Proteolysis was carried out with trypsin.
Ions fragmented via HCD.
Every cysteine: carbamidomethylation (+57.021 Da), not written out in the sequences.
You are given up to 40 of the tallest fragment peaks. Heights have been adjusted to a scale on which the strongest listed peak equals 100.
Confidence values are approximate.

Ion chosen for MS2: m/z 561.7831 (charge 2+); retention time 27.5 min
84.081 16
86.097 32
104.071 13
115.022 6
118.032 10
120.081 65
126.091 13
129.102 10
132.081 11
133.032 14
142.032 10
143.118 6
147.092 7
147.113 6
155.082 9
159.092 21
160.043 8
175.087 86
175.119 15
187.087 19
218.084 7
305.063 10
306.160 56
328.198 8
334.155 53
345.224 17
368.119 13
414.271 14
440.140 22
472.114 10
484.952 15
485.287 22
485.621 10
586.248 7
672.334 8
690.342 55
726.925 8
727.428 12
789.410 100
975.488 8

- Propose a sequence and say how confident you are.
  * FWVESEK(ac)R, probability 0.90

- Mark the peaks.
  immonium F 120.081
immonium K(ac)-NH3 126.091
immonium K(ac) 143.118
immonium W 159.092
y1 175.119
a2 306.160
y2-NH3 328.198
b2 334.155
y2 345.224
y5-H2O 672.334
y5 690.342
y6 789.410
y7 975.488

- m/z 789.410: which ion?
  The peak at m/z 789.410 belongs to y6, i.e. the last 6 residues (VESEKR), charge 1+.

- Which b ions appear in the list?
  b2.